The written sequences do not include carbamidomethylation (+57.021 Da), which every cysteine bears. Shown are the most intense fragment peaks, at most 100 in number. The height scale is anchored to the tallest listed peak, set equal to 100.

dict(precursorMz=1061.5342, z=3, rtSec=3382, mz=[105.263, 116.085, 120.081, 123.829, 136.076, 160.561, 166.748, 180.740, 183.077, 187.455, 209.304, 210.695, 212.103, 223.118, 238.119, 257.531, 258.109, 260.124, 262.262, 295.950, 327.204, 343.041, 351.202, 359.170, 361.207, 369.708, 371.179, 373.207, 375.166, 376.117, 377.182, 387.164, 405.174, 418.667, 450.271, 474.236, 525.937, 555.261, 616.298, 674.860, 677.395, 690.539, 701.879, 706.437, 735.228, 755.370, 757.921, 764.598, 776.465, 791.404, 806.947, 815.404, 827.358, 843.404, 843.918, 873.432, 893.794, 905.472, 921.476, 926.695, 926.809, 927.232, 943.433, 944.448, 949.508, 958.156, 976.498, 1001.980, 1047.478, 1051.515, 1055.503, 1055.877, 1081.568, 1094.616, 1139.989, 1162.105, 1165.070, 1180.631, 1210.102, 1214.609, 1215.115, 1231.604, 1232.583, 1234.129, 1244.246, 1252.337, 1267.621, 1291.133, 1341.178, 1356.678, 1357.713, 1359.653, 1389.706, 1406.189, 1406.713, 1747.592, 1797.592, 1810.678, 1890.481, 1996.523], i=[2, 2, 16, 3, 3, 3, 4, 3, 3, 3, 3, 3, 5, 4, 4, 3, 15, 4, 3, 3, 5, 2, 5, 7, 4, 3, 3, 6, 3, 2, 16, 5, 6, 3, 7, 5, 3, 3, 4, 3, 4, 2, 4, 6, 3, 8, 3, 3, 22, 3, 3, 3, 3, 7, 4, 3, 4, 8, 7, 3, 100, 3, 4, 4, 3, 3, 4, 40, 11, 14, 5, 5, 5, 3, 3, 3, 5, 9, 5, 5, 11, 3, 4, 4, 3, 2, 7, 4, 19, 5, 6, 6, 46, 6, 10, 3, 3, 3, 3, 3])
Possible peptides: {"EAGFPPGVVNIVPGYGPTAGAAISSHM(ox)DIDKV": "90%"}
PTMs: oxidation on M27
Formula: C142H220N36O45S
Monoisotopic mass: 3181.5754 Da
Precursor mass error: +1.7 ppm
Intensity explained: 44%
Bonds covered: 12 of 31
Species: Homo sapiens
Precursor neutral mass: 3181.581 Da
Labelled peaks:
y28++: 1389.706
y20++: 1001.980
y27++: 1341.178
immonium F: 120.081
a4: 377.182
b3: 258.109
y21++: 1051.515
b26-H2O++: 1215.115
y9: 1047.478
b12: 1180.631
b8: 755.370
PPGVV internal: 450.271
y17++: 843.404
b4: 405.174
y13: 1359.653
y28-CH4SO++: 1357.713
VNI internal: 327.204
y24++: 1214.609
b11: 1081.568
b4-H2O: 387.164
y23++: 1165.070
PPGV internal: 351.202
y19-H2O++: 944.448
y8-NH3: 943.433
y11++: 616.298
y3: 361.207
immonium Y: 136.076
y11: 1231.604
PGYG internal: 375.166
b2-H2O: 183.077

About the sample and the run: The sample was prepared from Homo sapiens. Sample conditions: clinical group: histologically normal; time: adult; material: liver; extract: SDS-PAGE gel protein fractionation; method: gel fractionation, LTQ Orbitrap Velos; fraction: 11. The method of fragmentation was HCD.